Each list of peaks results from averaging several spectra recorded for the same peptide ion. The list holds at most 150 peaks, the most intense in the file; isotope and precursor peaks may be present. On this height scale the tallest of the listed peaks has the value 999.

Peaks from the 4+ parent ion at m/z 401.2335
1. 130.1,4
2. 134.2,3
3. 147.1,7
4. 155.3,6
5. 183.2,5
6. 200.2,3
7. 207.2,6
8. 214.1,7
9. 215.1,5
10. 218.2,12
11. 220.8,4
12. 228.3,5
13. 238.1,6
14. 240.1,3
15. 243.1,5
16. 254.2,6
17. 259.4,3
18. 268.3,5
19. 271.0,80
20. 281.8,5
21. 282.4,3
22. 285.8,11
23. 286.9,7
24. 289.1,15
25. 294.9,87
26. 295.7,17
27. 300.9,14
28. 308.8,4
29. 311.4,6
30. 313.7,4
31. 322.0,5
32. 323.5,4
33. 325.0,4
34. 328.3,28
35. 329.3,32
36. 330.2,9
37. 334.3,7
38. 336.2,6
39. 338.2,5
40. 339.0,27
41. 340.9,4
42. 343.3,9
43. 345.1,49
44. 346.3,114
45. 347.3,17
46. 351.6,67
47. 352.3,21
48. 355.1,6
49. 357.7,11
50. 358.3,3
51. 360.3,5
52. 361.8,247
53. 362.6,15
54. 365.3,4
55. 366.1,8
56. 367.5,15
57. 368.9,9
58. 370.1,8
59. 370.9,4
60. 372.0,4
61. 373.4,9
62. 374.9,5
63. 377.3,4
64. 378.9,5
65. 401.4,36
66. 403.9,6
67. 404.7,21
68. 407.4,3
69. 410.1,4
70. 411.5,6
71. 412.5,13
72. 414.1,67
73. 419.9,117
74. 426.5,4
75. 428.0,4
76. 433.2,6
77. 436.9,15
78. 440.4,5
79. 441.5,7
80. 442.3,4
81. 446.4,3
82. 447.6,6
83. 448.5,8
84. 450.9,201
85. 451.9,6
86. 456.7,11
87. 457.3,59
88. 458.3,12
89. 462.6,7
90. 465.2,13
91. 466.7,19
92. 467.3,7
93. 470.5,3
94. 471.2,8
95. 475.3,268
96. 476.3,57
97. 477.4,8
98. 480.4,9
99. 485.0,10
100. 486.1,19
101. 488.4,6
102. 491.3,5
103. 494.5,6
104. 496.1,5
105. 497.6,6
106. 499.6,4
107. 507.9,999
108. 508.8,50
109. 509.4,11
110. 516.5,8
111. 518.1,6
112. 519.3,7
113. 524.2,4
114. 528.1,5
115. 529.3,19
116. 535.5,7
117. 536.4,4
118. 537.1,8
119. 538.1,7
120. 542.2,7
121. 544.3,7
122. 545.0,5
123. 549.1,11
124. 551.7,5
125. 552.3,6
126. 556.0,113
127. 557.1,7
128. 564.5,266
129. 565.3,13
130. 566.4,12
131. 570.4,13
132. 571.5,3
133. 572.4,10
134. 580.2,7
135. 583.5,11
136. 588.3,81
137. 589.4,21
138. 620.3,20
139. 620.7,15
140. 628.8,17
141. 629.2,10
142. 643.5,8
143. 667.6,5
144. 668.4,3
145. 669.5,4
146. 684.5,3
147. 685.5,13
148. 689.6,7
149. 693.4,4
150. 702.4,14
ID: RFREIVVNIEQAK, 99%
Mods: none
Molecular formula: C71H120N22O20
Calculated mass: 1600.9049 Da
Share of listed intensity explained: 30%
Source protein: V-type proton ATPase subunit D (vma8, O59823)
Position in protein: 43-55
Peak annotations:
y_3-H2O	328.3
y_3-NH3	329.3
y_3	346.3
b_10+++	419.9
y_8++ or b_7++	450.9
y_4-H2O	457.3
y_4-H2O 13C	458.3
y_4	475.3
y_4 13C	476.3
b_9++	564.5
y_5	588.3

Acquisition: The sample analysed here came from Schizosaccharomyces pombe. The fragmentation method was CID. Low-resolution MS/MS; allow 0.5 m/z on fragment masses.